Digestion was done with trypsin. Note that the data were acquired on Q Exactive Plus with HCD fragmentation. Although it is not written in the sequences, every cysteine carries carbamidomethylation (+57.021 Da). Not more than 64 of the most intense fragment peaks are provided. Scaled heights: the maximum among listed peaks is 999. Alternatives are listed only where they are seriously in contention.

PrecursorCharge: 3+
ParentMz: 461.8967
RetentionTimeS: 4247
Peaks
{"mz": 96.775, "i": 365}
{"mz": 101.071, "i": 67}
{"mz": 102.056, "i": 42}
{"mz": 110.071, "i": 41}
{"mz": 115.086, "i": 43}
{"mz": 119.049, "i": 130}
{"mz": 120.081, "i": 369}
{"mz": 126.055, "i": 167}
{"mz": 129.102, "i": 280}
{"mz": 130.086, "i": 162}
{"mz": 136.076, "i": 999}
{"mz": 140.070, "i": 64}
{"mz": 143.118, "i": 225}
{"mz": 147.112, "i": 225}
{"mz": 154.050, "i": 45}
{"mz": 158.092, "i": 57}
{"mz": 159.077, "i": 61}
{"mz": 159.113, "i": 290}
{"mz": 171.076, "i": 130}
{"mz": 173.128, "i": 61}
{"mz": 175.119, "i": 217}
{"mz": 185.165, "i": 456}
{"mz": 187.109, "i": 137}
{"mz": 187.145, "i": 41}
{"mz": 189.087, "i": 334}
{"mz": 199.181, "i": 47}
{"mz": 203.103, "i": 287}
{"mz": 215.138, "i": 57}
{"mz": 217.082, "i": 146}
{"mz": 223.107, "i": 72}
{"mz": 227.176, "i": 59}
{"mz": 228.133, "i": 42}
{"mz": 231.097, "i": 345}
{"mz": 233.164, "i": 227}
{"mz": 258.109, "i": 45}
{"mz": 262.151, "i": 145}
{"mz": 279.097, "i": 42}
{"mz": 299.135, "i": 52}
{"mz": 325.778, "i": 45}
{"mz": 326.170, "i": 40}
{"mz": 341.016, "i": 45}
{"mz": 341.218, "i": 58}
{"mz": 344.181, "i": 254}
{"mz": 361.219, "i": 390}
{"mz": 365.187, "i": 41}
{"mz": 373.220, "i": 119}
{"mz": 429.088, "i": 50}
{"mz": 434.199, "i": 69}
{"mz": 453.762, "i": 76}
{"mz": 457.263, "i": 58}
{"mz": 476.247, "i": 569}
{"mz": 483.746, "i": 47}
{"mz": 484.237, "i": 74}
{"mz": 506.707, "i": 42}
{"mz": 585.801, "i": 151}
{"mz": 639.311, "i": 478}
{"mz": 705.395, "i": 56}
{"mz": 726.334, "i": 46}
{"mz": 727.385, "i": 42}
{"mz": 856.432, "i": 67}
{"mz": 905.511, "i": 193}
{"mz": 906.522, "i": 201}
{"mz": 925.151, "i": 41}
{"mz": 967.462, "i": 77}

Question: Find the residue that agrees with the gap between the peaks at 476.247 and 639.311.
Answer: With a residue mass of 163.063, tyrosine (Y) matches the gap of 163.064.

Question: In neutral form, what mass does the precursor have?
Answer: Neutral mass = 3 × (m/z − 1.00728) = 1382.668 Da.

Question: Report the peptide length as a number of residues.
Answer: Peptide length = 12 residues.

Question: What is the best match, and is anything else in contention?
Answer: TELLNSSYDVSR (99%)

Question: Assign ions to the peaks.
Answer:
  175.12 y1
  262.15 y2
  361.22 y3
  476.25 y4
  639.31 y5
  726.33 y6
  231.10 b2
  344.18 b3
  457.26 b4
  158.09 y1-17
  326.17 b3-18
  203.10 a2
  341.22 internal-LLN
  102.06 immonium E
  136.08 immonium Y

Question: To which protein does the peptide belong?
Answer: Thiosulfate-binding protein (cysP, P16700, Escherichia coli), residues 26 to 37.

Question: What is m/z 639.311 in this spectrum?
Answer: m/z 639.311 represents y5, namely the last 5 residues (YDVSR), charge 1+.